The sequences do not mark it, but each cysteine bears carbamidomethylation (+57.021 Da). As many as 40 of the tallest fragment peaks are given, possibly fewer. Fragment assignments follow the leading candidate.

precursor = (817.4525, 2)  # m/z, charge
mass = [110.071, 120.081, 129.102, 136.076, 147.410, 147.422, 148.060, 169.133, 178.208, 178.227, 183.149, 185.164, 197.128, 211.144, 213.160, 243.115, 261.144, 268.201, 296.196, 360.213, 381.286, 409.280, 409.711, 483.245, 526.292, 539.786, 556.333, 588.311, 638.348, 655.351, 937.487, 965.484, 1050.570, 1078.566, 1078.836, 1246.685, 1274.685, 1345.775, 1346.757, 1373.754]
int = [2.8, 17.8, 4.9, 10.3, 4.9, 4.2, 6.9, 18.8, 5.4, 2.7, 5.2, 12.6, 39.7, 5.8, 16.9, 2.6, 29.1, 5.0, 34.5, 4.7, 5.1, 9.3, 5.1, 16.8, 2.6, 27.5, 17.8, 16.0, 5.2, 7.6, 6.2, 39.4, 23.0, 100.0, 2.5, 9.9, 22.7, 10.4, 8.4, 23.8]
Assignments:
mz,ion
120.081,F immonium
136.076,Y immonium
148.060,y1
169.133,PV-28 internal
183.149,LP-28 internal
185.164,VI-28 internal
197.128,PV internal
211.144,LP internal
213.160,VI internal
261.144,y2
296.196,PVV internal
360.213,y3
409.280,LPVV internal
409.711,b6^2
483.245,b7^2
539.786,b8^2
556.333,y5
588.311,b9^2
655.351,b5
937.487,a7
965.484,b7
1050.570,a8
1078.566,b8
1246.685,a10
1274.685,b10
1345.775,a11
1346.757,a11 iso1
1373.754,b11
Possible peptides:
1. RQQELYFLPVVIE [0.99]
Elemental formula: C77H120N18O21
Calculated mass: 1632.8875 Da
Matched intensity: 92%
Bonds covered: 8 of 12
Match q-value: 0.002
Precursor neutral mass: 1632.890 Da
Specificity: one end was not made by the enzyme

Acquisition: The sample: run type: standard; material: synthetic tryptic peptide pool. Fragmentation by HCD; spectra measured on Orbitrap Fusion ETD. These are synthetic peptides, not a digest.